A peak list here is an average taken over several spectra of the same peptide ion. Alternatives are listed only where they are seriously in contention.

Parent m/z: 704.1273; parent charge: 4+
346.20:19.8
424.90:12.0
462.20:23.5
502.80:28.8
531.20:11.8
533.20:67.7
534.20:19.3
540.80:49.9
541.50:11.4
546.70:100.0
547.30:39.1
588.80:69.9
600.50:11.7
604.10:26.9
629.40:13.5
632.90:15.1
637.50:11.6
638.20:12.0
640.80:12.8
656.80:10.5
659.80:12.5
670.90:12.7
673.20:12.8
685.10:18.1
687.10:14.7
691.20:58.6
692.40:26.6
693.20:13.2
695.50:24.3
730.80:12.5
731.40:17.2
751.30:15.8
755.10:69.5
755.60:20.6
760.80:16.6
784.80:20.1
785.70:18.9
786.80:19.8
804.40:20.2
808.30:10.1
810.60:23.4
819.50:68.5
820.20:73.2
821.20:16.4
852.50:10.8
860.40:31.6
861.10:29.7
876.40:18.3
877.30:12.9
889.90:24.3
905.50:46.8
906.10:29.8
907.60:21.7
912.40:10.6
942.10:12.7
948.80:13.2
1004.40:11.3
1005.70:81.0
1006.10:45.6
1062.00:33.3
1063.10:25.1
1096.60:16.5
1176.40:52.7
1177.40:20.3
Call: AYVEHYIQGDPDLAKLPVLSAAAPFK
P(correct): 99%
Modifications: none | Elemental formula: C132H201N31O37 | Calculated mass: 2812.4800 Da | Matched intensity: 48% | Source protein: 2',3'-cyclic-nucleotide 2'-phosphodiesterase/3'-nucleotidase (cpdB, P08331) | Order taken from the database: A1-Y2, V3-I7, P11-L13, K15-L16, P17-V18, S20-A21, A23-K26
Fragment ions:
mz,ion
462.20,y4
533.20,y5
691.20,y7
346.20,y7++
804.40,y8
656.80,y13++
819.50,y16++
546.70,y16+++
905.50,y18++
860.40,y24+++
876.40,b7
1004.40,b8
502.80,b8++
531.20,b9++
588.80,b10++
751.30,b13++
786.80,b14++
907.60,b16++
1005.70,b18++
1062.00,b19++
604.10,y6 or y18+++
1096.60,b20-H2O++ or y11-NH3
534.20,y5 M+1
877.30,b7 M+1

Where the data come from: Biological source: Escherichia coli. The experiment used CID for fragmentation. Fragment m/z values are accurate only to about 0.5.